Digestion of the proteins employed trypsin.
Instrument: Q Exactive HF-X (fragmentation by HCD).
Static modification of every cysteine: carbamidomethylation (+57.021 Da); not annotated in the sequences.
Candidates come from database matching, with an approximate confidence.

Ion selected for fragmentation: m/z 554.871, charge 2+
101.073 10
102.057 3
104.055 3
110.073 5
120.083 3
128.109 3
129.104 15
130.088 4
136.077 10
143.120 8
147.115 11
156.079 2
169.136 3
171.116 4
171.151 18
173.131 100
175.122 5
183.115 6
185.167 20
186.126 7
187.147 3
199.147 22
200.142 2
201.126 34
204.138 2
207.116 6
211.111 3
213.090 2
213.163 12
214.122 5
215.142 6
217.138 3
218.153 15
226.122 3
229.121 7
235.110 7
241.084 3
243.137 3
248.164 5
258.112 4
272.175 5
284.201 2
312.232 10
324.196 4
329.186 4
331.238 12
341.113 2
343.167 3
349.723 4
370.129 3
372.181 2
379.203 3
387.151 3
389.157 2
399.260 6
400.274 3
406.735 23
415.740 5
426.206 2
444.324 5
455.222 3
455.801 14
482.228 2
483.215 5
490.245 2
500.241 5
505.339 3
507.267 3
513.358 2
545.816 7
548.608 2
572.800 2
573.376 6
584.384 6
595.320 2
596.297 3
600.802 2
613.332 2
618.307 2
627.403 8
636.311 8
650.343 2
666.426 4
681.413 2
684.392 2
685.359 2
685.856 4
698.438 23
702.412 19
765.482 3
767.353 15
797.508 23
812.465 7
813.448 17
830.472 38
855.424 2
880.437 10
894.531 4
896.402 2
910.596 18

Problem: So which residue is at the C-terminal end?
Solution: R (arginine).

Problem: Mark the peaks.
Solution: y1 +R at 175.122; y2 +P at 272.175; y3 +K at 400.274; y4 +L at 513.358; y5 +N at 627.403; y6 +A at 698.438; y6^2+ at 349.723; y7 +V at 797.508; y7^2+ at 399.260; y8 +I at 910.596; y8^2+ at 455.801; y9^2+ +V at 505.339; b2 +VV at 199.147; b3 +I at 312.232; y6-NH3 at 681.413; a2 at 171.151; int. IVA at 284.201

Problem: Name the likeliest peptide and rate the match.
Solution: VVIVANLKPR (very high)